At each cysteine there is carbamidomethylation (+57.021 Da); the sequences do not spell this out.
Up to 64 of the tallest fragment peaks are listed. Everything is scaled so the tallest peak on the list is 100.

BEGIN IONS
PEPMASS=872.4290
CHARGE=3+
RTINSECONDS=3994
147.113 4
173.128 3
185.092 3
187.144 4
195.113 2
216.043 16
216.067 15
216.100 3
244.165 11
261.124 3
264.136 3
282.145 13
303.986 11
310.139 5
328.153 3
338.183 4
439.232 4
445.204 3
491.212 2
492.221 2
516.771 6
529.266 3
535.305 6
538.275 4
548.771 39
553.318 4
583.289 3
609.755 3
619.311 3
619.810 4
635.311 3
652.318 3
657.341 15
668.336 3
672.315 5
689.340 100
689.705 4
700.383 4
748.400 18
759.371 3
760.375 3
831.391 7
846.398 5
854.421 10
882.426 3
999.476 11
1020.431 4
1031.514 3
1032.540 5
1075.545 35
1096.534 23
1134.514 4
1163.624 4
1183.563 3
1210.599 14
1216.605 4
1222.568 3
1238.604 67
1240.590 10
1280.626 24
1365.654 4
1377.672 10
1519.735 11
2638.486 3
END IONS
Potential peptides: {"YRSEVLPTEYPPSPPAPDVM(ox)EPK": "secure"}
Calculated monoisotopic mass: 2614.2625 Da
Precursor error: +1.0 ppm
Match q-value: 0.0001
Protein: Glucosidase 2 subunit beta (PRKCSH, Q28034)
Protein positions: 279-301
Taxon: Bos taurus
Order not shown by the fragments: Y1-V5, P7-E9, P15-A16, P17-D18, V19-E21
Peaks accounted for: y1 (147.11), y2 (244.17), y5 (619.31), y7 (831.39), y9 (999.48), y10 (1096.53), y10^2+ (548.77), y11 (1183.56), y12 (1280.63), y13 (1377.67), y13^2+ (689.34), b5 (635.31), b6 (748.40), b9 (1075.55), b9^2+ (538.28), b10 (1238.60), b10^2+ (619.81), b11^2+ (668.34), b13 (1519.74), b13^2+ (760.38), y10-64 (1032.54), y10-64^2+ (516.77), y13-64^2+ (657.34), y19-18^2+ (1031.51), b9-18^2+ (529.27), PS internal (185.09), PP internal (195.11), YP internal (261.12), PPS-18 internal (264.14), PPS internal (282.15), PTE-18 internal (310.14), PTE internal (328.15), PTEY internal (491.21)

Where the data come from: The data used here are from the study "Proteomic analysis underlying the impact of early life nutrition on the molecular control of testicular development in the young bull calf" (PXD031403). Biological source: Bos taurus. Recorded for this sample: material: testes parenchyma. Cleaved with trypsin. Run on Q Exactive, fragmented with HCD.